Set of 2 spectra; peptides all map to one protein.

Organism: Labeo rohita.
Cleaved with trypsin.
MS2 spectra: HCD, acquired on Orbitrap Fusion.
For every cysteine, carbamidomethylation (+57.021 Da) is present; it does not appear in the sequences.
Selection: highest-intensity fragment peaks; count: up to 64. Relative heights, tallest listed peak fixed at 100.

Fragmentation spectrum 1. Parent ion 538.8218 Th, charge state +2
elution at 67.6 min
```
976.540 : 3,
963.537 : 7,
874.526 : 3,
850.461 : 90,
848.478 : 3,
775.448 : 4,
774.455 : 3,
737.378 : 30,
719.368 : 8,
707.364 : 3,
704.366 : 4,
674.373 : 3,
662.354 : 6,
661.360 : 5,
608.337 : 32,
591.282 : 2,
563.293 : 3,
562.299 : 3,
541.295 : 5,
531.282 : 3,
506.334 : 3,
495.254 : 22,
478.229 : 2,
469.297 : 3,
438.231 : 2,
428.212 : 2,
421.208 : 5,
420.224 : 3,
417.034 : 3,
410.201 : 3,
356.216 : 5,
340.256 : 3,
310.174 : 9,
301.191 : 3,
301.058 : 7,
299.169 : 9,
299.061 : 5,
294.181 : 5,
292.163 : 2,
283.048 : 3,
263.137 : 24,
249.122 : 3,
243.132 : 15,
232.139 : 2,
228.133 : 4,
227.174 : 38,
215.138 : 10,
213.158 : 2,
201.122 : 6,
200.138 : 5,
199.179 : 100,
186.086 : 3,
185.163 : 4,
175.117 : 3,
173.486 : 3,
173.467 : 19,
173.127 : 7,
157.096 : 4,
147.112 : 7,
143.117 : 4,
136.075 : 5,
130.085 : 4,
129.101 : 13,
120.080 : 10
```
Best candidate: LILELGQYK, probability 0.99
Annotation:
129.101  y1-H2O+
130.085  y1-NH3+
136.075  imm(Y)
147.112  y1+
186.086  internal GQ
199.179  a2+
215.138  internal LE-CO
227.174  b2+
243.132  internal LE
292.163  y2-H2O+
299.169  internal LGQ
310.174  y2+
340.256  b3+
356.216  internal ILE
420.224  y3-H2O+
421.208  y3-NH3+
428.212  internal ELGQ
438.231  y3+
469.297  b4+
478.229  y4-NH3+
495.254  y4+
608.337  y5+
719.368  y6-H2O+
737.378  y6+
850.461  y7+
963.537  y8+

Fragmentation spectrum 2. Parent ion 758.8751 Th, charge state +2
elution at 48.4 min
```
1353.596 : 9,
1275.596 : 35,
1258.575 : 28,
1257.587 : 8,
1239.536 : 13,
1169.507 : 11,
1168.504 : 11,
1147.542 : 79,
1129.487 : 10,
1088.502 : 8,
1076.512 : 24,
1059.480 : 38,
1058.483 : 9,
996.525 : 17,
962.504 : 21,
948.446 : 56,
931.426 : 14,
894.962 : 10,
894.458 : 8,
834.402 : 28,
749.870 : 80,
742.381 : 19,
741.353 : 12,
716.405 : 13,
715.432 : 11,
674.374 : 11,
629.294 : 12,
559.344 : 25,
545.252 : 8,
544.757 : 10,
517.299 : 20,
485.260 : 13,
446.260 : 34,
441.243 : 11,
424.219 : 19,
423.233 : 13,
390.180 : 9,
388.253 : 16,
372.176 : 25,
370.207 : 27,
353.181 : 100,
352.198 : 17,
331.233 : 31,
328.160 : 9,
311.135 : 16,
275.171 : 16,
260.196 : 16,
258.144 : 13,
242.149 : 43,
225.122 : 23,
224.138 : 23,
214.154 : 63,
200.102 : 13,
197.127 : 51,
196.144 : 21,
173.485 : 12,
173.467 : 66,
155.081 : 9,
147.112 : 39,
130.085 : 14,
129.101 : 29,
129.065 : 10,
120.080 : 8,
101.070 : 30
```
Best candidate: QLQAQNCDIDALK, probability 0.99
Annotation:
101.070  a1+
129.101  y1-H2O+
130.085  y1-NH3+
147.112  y1+
200.102  internal QA
214.154  a2+
224.138  b2-H2O+
225.122  b2-NH3+
242.149  b2+
260.196  y2+
328.160  internal QAQ
331.233  y3+
352.198  b3-H2O+
353.181  b3-NH3+
370.207  b3+
423.233  b4-H2O+
424.219  b4-NH3+
441.243  b4+
446.260  y4+
559.344  y5+
629.294  y11-H2O++
674.374  y6+
749.870  prec-H2O++
834.402  y7+
931.426  y8-NH3+
948.446  y8+
1058.483  y9-H2O+
1059.480  y9-NH3+
1076.512  y9+
1147.542  y10+
1168.504  b10-H2O+
1169.507  b10-H2O+ isotope
1239.536  b11-H2O+
1257.587  y11-H2O+
1258.575  y11-NH3+
1275.596  y11+
1353.596  b12-NH3+

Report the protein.
Peripherin (ROHU_029982, A0A498M1K6).

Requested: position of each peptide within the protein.
LILELGQYK (105-113), QLQAQNCDIDALK (301-313).

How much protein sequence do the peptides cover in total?
The peptides cover 22 of the 456 residues, i.e. 5%.